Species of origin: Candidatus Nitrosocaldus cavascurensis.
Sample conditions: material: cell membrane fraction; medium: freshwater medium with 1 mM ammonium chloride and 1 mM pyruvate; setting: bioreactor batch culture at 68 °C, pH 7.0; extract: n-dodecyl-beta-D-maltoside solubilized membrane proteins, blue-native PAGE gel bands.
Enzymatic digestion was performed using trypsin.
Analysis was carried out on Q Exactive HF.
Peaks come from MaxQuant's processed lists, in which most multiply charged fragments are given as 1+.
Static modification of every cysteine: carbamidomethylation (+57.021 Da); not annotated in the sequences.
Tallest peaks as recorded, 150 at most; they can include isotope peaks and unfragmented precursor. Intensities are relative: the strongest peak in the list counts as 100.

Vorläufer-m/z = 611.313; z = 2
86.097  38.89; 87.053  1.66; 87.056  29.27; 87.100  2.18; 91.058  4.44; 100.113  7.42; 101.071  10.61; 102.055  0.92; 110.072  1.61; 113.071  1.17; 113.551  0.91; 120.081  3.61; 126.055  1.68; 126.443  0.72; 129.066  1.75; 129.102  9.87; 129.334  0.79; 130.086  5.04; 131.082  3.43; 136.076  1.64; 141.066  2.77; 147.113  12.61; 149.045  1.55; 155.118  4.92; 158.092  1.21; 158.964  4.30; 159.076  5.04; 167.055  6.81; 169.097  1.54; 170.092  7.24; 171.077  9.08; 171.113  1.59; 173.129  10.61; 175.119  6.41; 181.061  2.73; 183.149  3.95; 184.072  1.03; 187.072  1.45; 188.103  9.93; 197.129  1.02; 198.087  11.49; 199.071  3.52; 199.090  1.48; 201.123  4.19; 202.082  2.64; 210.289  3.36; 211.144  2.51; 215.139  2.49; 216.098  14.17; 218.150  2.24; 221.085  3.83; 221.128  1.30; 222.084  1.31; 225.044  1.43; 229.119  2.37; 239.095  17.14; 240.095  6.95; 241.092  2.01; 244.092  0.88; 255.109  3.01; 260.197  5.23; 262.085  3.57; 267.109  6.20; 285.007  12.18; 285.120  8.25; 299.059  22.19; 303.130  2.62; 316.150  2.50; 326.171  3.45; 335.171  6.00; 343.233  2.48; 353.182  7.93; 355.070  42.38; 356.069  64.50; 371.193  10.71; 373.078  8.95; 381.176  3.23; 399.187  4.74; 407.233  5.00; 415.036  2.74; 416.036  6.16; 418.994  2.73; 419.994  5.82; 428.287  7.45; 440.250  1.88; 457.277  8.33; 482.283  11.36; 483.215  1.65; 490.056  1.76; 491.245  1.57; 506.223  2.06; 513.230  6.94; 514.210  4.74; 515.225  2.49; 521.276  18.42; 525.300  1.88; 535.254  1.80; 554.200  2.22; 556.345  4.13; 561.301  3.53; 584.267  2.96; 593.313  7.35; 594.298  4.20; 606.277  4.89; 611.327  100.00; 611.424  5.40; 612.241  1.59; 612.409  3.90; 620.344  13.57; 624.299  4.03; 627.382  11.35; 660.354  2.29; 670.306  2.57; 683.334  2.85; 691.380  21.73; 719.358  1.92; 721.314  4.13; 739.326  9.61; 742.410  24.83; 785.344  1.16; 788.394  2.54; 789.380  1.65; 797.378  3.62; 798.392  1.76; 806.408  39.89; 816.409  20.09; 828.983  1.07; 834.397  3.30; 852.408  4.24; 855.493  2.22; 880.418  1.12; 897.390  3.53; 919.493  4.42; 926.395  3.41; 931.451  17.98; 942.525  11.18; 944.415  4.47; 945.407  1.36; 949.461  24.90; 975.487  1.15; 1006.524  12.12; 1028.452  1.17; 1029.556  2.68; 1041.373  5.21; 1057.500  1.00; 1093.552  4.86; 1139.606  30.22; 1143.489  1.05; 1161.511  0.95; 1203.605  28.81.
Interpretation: QSSIDAVNM[+15.9949]LK
Confidence in the match: confident
Bond coverage: 10 of 10 | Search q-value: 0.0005 | Protein's organism: Candidatus Nitrosocaldus | Precursor neutral mass: 1220.611 Da | Residues the ladder does not order: none
Peak labels: imm(L/I) (86.097); imm(N) (87.056); imm(L/I) M+1 (87.100); a1 (101.071); y1-H2O (129.102); y1-NH3 (130.086); y1 (147.113); a2 (188.103); b2-H2O (198.087); b2-NH3 (199.071); b2-H2O M+1 (199.090); b2 (216.098); y2 (260.197); b3-H2O (285.120); b3 (303.130); int(SID) (316.150); y3-CH4SO (343.233); b4-NH3 (399.187); y3 (407.233); y4-CH4SO (457.277); b5-H2O (513.230); b5-NH3 (514.210); y4 (521.276); y5-CH4SO (556.345); b6-H2O (584.267); y5 (620.344); y6-CH4SO (627.382); b7-H2O (683.334); y6 (691.380); y7-CH4SO (742.410); y7-H2O (788.394); y7-NH3 (789.380); b8-H2O (797.378); b8-H2O M+1 (798.392); y7 (806.408); y8-CH4SO (855.493); y8 (919.493); y9-CH4SO (942.525); b9-H2O (944.415); b9-H2O M+1 (945.407); y9 (1006.524); y10-CH4SO (1029.556); b10-H2O (1057.500); y10 (1093.552)